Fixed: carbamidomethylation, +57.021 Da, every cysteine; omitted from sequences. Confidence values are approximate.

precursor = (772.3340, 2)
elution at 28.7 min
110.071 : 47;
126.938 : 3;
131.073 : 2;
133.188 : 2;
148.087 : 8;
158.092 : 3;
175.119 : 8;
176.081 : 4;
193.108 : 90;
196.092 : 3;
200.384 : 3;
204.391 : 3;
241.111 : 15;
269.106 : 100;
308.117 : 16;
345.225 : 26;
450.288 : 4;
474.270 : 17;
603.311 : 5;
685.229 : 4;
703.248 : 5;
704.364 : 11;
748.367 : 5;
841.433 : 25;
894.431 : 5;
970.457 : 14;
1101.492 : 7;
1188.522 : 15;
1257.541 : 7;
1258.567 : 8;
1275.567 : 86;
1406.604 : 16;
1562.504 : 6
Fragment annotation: Imm-H 110.071, y1-NH3 158.092, y1 175.119, a2 241.111, b2 269.106, y3 345.225, y4 474.270, y5 603.311, b6 703.248, y6 704.364, y7 841.433, y8 970.457, y9 1101.492, y10 1188.522, y11-H2O 1257.541, y11 1275.567, y12 1406.604
Rank 1: HMSSMEHTEEGLR
Match confidence: 99%
Next best: none
Modifications: none | Calculated monoisotopic mass: 1542.6555 Da | Error: -1.3 ppm | Protein: BCAS3 microtubule associated cell migration factor (BCAS3, Q9H6U6) | Neutral mass: 1542.653 Da | Order not fixed by the main ion series: G11-L12

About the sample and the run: Sampled organism(s): Homo sapiens. Digestion: trypsin. The method of fragmentation was HCD.